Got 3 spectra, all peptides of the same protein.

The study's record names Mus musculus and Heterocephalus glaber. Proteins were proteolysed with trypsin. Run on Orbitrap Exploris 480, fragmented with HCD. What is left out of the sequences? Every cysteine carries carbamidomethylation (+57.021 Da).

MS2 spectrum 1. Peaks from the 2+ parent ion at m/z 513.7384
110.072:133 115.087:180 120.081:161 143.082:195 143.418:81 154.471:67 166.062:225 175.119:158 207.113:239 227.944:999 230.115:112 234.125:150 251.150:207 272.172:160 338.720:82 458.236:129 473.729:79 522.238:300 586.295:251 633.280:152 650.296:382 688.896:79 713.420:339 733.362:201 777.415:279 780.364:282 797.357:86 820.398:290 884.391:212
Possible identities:
#1 AASFQEAM(+15.99)R (confidence 99%)
Interpreted peaks: 115.087 = a2, 120.081 = immonium F, 143.082 = b2, 175.119 = y1, 230.115 = b3, 458.236 = y4-CH4SO, 522.238 = y4, 586.295 = y5-CH4SO, 650.296 = y5, 733.362 = y6-CH4SO, 797.357 = y6, 820.398 = y7-CH4SO, 884.391 = y7

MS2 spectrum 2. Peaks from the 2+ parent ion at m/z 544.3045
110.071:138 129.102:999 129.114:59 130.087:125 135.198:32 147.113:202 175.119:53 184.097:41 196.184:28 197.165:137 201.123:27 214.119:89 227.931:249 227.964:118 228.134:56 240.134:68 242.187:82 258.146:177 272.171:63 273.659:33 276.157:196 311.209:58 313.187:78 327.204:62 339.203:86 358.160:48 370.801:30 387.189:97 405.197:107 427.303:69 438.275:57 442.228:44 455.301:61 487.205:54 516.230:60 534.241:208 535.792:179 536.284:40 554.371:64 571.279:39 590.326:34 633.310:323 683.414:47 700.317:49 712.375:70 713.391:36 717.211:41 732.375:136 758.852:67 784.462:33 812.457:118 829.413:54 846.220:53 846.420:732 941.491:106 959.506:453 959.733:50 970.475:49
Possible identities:
#1 KLNVVEQ(+0.98)EK (confidence 99%)
Interpreted peaks: 129.102 = y1-H2O, 130.087 = y1-NH3, 147.113 = y1, 214.119 = NV internal, 228.134 = LN internal, 242.187 = b2, 258.146 = y2-H2O, 276.157 = y2, 313.187 = NVV internal, 327.204 = LNV internal, 339.203 = b3-NH3, 358.160 = VEQ(+0.98) internal, 387.189 = y3-H2O, 405.197 = y3, 427.303 = a4, 438.275 = b4-NH3, 442.228 = NVVE internal, 455.301 = b4, 487.205 = VEQ(+0.98)E internal, 516.230 = y4-H2O, 534.241 = y4, 535.792 = precursor-NH3(2+), 554.371 = b5, 633.310 = y5, 683.414 = b6, 732.375 = y6, 784.462 = a7, 812.457 = b7, 846.420 = y7, 941.491 = b8, 959.506 = y8

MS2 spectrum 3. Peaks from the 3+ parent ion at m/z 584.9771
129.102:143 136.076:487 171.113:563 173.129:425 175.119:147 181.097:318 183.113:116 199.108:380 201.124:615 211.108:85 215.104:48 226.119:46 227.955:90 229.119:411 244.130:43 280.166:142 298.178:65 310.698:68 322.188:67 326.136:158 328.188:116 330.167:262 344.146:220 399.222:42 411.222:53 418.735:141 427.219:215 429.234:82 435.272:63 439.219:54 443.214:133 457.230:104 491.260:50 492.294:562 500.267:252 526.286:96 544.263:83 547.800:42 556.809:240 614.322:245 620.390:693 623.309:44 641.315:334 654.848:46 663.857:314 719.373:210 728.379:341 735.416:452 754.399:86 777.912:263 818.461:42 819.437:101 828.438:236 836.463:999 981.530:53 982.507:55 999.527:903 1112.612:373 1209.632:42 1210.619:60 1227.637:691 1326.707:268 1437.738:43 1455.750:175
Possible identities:
#1 PTVEVDLYTDKGLFR (confidence 99%)
Interpreted peaks: 136.076 = immonium Y, 171.113 = a2, 173.129 = TV-CO internal, 175.119 = y1, 181.097 = b2-H2O, 183.113 = TV-H2O internal, 199.108 = b2, 201.124 = TV internal, 211.108 = VE-H2O internal, 215.104 = VD internal, 229.119 = VE internal, 244.130 = DK internal, 280.166 = b3-H2O, 298.178 = b3, 310.698 = y5(2+), 322.188 = y2, 326.136 = EVD-H2O internal, 328.188 = VEV internal, 330.167 = TVE internal, 344.146 = EVD internal, 399.222 = a4, 418.735 = y7(2+), 427.219 = b4, 429.234 = TVEV internal, 435.272 = y3, 443.214 = VEVD internal, 457.230 = EVDL internal, 491.260 = y8-H2O(2+), 492.294 = y4, 500.267 = y8(2+), 526.286 = b5, 547.800 = y9-H2O(2+), 556.809 = y9(2+), 614.322 = y10(2+), 620.390 = y5, 623.309 = b6-H2O, 641.315 = b6, 654.848 = y11-H2O(2+), 663.857 = y11(2+), 719.373 = y12-H2O(2+), 728.379 = y12(2+), 735.416 = y6, 754.399 = b7, 777.912 = y13(2+), 818.461 = y7-H2O, 819.437 = y7-NH3, 828.438 = y14(2+), 836.463 = y7, 982.507 = y8-NH3, 999.527 = y8, 1112.612 = y9, 1209.632 = y10-H2O, 1210.619 = y10-NH3, 1227.637 = y10, 1326.707 = y11, 1437.738 = y12-H2O, 1455.750 = y12

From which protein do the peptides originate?
phosphopyruvate hydratase (Eno1, G5C546, Heterocephalus glaber).

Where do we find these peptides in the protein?
PTVEVDLYTDKGLFR (18-32), KLNVVEQEK (81-89), AASFQEAMR (175-183).

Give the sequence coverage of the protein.
33/434 residues (8%).